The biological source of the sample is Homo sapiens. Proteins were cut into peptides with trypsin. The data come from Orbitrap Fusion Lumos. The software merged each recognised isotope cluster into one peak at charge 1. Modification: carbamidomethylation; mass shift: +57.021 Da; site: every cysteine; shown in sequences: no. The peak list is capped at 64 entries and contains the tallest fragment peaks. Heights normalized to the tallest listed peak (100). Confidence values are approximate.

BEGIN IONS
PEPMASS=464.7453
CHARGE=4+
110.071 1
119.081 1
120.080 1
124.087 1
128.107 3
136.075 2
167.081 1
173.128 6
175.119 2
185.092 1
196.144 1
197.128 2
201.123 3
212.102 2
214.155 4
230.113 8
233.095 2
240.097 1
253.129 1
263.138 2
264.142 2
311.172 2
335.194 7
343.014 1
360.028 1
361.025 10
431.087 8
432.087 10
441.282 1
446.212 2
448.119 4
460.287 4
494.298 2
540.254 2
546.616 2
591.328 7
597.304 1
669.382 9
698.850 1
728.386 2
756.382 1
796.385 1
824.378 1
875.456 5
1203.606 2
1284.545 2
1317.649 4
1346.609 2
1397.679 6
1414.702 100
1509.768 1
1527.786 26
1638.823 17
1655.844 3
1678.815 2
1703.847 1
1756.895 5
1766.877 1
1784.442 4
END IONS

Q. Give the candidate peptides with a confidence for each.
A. VTQLPNGRDFHMSVVR (confidence 99%)

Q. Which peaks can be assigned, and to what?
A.
1414.70: y12
1527.79: y13
1638.82: y14-NH3
230.11: internal TQ
591.33: y5
1397.68: y12-NH3
173.13: a2
1756.90: y15
875.46: y7
460.29: y4
1317.65: y11
1655.84: y14
201.12: b2
728.39: y6
540.25: internal PNGRD
311.17: b3-H2O
212.10: internal PN
175.12: y1
1203.61: y10
110.07: imm(H)
698.85: b12++
1509.77: y13-H2O
120.08: imm(F)

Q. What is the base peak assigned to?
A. The m/z 1414.702 peak is y12, meaning the last 12 residues (PNGRDFHMSVVR), charge 1+.

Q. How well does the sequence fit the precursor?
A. A theoretical m/z of 464.7453 puts the error at -0.1 ppm.

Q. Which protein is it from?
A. Programmed cell death protein 1 (PDCD1, Q15116), residues 97 to 112.

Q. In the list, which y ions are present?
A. y1, y4, y5, y6, y7, y10, y11, y12, y13, y14 and y15.